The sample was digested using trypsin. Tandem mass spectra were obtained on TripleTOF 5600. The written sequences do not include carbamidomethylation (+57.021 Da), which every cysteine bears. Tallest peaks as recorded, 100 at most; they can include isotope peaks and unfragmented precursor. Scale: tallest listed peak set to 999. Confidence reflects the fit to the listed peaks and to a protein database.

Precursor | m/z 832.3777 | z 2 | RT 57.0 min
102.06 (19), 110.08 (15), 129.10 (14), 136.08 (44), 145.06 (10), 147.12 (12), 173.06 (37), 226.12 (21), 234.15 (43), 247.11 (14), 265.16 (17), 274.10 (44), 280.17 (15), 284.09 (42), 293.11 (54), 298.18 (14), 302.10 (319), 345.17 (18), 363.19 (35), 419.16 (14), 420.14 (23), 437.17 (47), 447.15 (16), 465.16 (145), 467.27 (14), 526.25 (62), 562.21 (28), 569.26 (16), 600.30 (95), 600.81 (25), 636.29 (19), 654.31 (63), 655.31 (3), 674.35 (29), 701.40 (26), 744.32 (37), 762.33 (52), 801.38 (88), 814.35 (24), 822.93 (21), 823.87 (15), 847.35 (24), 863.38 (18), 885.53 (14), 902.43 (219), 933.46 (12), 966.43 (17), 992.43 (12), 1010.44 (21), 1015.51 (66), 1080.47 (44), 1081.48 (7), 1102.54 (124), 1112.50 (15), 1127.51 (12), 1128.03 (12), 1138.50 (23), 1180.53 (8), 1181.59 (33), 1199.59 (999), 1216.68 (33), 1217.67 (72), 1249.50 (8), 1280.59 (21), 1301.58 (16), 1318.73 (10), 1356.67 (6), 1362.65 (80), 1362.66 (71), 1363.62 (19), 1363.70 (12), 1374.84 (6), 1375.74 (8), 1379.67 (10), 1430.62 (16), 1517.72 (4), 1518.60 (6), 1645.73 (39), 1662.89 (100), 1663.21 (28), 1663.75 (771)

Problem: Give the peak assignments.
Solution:
147.12 → y1
234.15 → y2
363.19 → y3
526.25 → y4
654.31 → y5
801.38 → y6
902.43 → y7
1015.51 → y8
1102.54 → y9
1199.59 → y10
600.30 → y10²⁺
1362.66 → y11
173.06 → b2
302.10 → b3
465.16 → b4
562.21 → b5
762.33 → b7
863.38 → b8
1010.44 → b9
1138.50 → b10
1301.58 → b11
1430.62 → b12
129.10 → y1-H2O
345.17 → y3-H2O
636.29 → y5-H2O
1181.59 → y10-H2O
284.09 → b3-H2O
447.15 → b4-H2O
744.32 → b7-H2O
992.43 → b9-H2O
274.10 → a3
823.87 → parent-NH3²⁺
1663.75 → parent
293.11 → internal EY
136.08 → imm Y
655.31 → y5 iso1

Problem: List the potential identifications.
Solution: DGEYPSITFQYESK
Confidence: 0.99